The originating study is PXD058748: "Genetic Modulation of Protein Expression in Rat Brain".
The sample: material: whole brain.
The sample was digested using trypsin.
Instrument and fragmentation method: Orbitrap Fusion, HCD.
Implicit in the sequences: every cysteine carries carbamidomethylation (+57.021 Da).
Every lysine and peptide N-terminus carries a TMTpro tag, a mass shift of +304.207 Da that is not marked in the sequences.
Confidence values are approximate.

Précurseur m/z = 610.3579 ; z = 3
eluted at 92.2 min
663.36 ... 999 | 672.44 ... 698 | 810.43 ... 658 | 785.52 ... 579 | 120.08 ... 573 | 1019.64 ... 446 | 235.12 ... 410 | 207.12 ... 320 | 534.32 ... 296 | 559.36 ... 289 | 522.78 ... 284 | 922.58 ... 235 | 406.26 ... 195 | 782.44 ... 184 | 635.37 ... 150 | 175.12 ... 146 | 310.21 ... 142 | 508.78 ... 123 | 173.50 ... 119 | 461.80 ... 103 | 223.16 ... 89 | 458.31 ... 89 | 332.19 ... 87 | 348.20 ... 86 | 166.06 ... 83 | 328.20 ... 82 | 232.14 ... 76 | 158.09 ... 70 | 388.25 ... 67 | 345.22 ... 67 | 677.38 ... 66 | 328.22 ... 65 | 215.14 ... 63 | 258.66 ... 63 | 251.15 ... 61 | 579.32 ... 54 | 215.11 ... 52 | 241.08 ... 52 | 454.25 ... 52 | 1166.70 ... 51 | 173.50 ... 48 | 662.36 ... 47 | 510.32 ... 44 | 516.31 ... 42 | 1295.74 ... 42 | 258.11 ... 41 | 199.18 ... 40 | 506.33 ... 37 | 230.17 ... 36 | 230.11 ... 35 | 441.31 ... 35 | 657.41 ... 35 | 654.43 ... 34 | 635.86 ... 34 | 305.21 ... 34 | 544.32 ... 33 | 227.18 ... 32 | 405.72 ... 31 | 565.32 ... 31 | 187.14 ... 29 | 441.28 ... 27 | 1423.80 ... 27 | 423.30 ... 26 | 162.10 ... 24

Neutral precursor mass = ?
(m/z − 1.00728) × 3 = 1828.052 Da.

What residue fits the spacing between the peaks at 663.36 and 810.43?
The gap equals 147.07 and corresponds to phenylalanine (F), which has a residue mass of 147.07.

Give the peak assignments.
F immonium 120.08
y1-NH3 158.09
y1 175.12
internal LT-CO 187.14
internal IL-CO 199.18
internal PH-CO 207.12
y2-NH3 215.11
internal LT 215.14
internal HI-CO 223.16
internal IL 227.18
internal QE-CO 230.11
y2 232.14
internal PH 235.12
internal HI 251.15
internal QE 258.11
cleaved tag 305.21
internal ILT-H2O 310.21
y3-NH3 328.20
internal ILT 328.22
y3 345.22
internal PHI 348.20
b1 406.26
y4-NH3 441.28
internal ILTL 441.31
y4 458.31
y8²⁺ 461.80
a2 506.33
y9²⁺ 510.32
b2-H2O 516.31
b6²⁺ 522.78
b2 534.32
y5 559.36
b7²⁺ 579.32
a3 635.37
b8²⁺ 635.86
y6-H2O 654.43
b3 663.36
y6 672.44
b9-H2O²⁺ 677.38
a4 782.44
y7 785.52
b4 810.43
y8 922.58
y9 1019.64
y10 1166.70
y11 1295.74
y12 1423.80

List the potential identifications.
#1 TQEFPHILTLIGR [secure, 99%]

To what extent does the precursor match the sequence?
The theoretical m/z is 610.3583, which gives an error of -0.7 ppm.

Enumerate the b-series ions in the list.
b1, b2, b3, b4, b6, b7 and b8.